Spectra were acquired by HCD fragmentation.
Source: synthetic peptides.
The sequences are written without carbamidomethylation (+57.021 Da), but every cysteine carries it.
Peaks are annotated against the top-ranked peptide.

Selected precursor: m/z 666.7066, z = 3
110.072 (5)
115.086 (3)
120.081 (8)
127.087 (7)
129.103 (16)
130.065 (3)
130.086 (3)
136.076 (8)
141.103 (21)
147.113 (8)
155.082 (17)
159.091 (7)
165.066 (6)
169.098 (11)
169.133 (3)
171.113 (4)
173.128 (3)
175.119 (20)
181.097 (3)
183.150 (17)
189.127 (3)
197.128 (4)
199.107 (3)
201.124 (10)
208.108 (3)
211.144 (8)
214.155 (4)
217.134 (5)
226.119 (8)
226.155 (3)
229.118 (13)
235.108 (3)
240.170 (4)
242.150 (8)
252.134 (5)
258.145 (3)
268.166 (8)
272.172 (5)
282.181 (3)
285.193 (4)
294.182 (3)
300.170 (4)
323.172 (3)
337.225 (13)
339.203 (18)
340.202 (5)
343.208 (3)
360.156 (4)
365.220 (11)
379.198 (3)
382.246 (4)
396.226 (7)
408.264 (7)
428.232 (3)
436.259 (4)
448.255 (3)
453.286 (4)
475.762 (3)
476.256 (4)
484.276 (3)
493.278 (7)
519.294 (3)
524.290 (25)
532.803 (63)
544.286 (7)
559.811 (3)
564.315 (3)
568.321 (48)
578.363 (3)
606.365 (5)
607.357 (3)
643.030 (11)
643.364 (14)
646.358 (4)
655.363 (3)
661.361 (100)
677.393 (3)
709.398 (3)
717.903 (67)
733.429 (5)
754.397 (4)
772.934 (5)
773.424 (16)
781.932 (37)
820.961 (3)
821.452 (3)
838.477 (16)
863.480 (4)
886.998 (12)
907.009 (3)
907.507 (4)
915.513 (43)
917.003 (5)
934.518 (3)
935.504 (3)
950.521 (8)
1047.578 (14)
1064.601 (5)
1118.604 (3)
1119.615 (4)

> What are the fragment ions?
y1: 175.119
y3: 343.208
y6: 544.286
y10^2: 484.276
y11: 1064.601
y11^2: 532.803
y12^2: 568.321
y13^2: 661.361
y14^2: 717.903
y15^2: 781.932
y16^2: 838.477
y17^2: 886.998
y18^2: 915.513
y19^3: 643.030
b2: 169.098
b3: 226.119
b4: 323.172
b5: 436.259
b6: 564.315
b8: 863.480
b9: 934.518
y8-NH3: 754.397
y10-NH3: 950.521
y10-NH3^2: 475.762
y11-NH3: 1047.578
y11-NH3^2: 524.290
y12-NH3: 1118.604
y12-NH3^2: 559.811
y15-H2O^2: 772.934
y15-NH3^2: 773.424
b3-H2O: 208.108
a2: 141.103
a5: 408.264
PG-CO internal: 127.087
PG internal: 155.082
PV-CO internal: 169.133
VA internal: 171.113
PL-CO internal: 183.150
PV internal: 197.128
PL internal: 211.144
LQ-CO internal: 214.155
LQ internal: 242.150
PGP internal: 252.134
GPL internal: 268.166
PPV internal: 294.182
LW internal: 300.170
PLQ internal: 339.203
PGPL internal: 365.220
GPLQ internal: 396.226
QLW internal: 428.232
PGPLQ internal: 493.278
PGPLQL internal: 606.365
imm W: 159.091
y19^3 13C: 643.364
y12-NH3 13C: 1119.615

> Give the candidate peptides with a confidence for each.
APGPLQLWAPPVARGGSPAR
Conf.: 99%